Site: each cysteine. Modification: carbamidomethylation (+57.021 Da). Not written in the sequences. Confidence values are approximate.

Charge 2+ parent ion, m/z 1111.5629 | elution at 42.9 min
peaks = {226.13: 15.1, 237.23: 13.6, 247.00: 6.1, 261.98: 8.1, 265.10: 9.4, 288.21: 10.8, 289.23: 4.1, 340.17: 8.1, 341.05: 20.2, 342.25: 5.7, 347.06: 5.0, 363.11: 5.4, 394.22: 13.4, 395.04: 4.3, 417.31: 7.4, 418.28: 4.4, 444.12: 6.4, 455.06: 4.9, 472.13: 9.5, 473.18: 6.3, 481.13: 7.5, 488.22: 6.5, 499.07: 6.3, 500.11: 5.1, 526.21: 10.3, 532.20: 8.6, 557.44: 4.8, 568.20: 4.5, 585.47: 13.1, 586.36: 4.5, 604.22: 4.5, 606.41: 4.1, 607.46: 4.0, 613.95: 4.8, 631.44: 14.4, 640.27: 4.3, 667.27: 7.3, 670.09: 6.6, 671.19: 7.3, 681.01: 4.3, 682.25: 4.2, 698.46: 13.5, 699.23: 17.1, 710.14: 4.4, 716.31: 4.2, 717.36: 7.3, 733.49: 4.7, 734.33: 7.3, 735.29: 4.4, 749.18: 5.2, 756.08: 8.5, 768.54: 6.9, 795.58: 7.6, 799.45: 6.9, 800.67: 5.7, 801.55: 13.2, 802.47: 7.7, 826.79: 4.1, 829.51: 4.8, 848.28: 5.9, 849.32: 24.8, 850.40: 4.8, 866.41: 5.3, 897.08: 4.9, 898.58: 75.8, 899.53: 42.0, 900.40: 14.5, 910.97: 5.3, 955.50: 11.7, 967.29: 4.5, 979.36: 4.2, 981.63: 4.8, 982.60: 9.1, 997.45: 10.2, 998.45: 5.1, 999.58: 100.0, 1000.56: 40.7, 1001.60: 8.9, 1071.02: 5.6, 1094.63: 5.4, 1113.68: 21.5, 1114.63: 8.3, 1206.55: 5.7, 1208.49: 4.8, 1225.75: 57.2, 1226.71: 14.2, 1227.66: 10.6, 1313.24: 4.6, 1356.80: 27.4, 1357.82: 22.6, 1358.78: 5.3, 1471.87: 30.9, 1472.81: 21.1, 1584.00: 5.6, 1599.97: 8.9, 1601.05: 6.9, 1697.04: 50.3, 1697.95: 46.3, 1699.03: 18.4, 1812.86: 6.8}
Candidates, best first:
- YTFNPQDMLITPGIVDEIR, firm
Molecular formula: C100H156N24O31S | Calculated mass: 2221.1089 Da | Share of listed intensity explained: 62% | Backbone bonds with an ion: 13 of 18 | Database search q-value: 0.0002
Peak annotations: 999.58 -> y9, 898.58 -> y8, 1225.75 -> y11, 1697.04 -> y15, 1697.95 -> y15 iso1, 899.53 -> y8 iso1, 1000.56 -> y9 iso1, 1471.87 -> y13, 1356.80 -> y12, 849.32 -> b7-NH3 or y15++, 1357.82 -> y12 iso1, 1472.81 -> y13 iso1, 631.44 -> y5, 1226.71 -> y11 iso1, 237.23 -> a2, 394.22 -> b3-H2O, 801.55 -> y7, 288.21 -> y2, 526.21 -> b4, 997.45 -> b8, 265.10 -> b2, 982.60 -> y9-NH3, 1599.97 -> y14, 532.20 -> y4, 802.47 -> y7 iso1, 417.31 -> y3, 734.33 -> b6-NH3, 1601.05 -> y14 iso1, 1206.55 -> b10-NH3, 1094.63 -> y10-H2O, 866.41 -> b7, 998.45 -> b8 iso1, 981.63 -> y9-H2O, 733.49 -> b6-H2O, 735.29 -> b6-NH3 iso1, 395.04 -> b3-H2O iso1, 606.41 -> b5-NH3

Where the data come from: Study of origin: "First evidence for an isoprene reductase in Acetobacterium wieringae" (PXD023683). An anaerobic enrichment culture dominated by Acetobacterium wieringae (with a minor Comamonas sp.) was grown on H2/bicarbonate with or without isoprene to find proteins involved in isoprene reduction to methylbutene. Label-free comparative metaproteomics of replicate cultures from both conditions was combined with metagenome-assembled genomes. Sample conditions: organism: enrichment culture (Acetobacterium wieringae and Comamonas sp.); material: cells; medium: H2/bicarbonate minimal medium; treatment: isoprene; time: 10 days. Proteins were subjected to digestion with trypsin. Run on Orbitrap Fusion Lumos, fragmented with HCD. Low-resolution MS/MS; allow 0.5 m/z on fragment masses.